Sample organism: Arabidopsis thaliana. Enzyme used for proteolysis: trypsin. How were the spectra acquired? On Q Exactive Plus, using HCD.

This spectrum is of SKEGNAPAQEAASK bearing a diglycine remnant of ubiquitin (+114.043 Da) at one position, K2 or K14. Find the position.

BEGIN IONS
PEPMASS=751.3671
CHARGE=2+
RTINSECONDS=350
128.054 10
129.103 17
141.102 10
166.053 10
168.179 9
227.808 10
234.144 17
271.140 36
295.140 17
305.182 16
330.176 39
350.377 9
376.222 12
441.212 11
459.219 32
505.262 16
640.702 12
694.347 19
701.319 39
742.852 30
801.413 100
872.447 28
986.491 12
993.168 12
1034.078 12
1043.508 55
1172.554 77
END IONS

The answer is K2, corresponding to SK(+114.04)EGNAPAQEAASK. Looking at y8 at 801.413, y11 at 1043.508 and y12 at 1172.554, the match is with K2, not with K14.

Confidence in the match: firm, 99%
Fragment assignments: 129.103 -> y1-H2O; 234.144 -> y2; 305.182 -> y3; 330.176 -> b2; 376.222 -> y4; 441.212 -> b3-H2O; 459.219 -> b3; 505.262 -> y5; 701.319 -> b6; 742.852 -> precursor-NH3(2+); 801.413 -> y8; 872.447 -> y9; 986.491 -> y10; 1043.508 -> y11; 1172.554 -> y12